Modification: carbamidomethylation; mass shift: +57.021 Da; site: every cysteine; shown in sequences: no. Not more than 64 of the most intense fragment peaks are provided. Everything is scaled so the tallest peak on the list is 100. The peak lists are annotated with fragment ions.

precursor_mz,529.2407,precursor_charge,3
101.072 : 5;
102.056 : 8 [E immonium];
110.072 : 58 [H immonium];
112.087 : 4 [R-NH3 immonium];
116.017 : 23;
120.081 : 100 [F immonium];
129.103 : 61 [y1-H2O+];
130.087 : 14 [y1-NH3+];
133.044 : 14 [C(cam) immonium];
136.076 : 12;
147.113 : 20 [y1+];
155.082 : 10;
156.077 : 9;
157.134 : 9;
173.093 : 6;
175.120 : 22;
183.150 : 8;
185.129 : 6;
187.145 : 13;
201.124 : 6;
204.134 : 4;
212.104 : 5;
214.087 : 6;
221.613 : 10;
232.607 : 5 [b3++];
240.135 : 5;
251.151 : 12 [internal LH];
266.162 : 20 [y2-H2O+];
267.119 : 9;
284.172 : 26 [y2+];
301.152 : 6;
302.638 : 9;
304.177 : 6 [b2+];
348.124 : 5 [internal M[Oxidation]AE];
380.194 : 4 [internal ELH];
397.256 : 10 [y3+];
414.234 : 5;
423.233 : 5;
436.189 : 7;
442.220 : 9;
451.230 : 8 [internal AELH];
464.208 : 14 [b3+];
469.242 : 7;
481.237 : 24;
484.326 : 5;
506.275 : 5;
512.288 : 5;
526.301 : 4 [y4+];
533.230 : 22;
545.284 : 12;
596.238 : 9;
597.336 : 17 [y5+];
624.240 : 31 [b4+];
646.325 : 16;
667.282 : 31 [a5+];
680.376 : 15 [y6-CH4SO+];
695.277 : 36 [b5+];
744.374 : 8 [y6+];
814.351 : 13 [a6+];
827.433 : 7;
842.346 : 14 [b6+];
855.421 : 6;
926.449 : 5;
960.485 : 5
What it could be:
1. RFCCAFM[Oxidation]AELHK	confident
Modifications: oxidation on M7
Monoisotopic mass: 1584.7000 Da
Matched intensity: 62%
Bonds covered: 10 of 11
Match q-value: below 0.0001
Species: Neurospora crassa
Residues whose order the peaks leave open: R1-F2

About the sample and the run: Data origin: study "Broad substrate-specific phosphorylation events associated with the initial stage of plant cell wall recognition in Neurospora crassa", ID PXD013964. The sample was sourced from Neurospora crassa. Experimental condition: strain: FGSC 2489; genotype: wild type; medium: Vogel's salts, pre-grown on 2% sucrose; treatment: D-xylose; dose: 2 mM; time: 2 minute. The protease used was trypsin. MS/MS acquired on Q Exactive.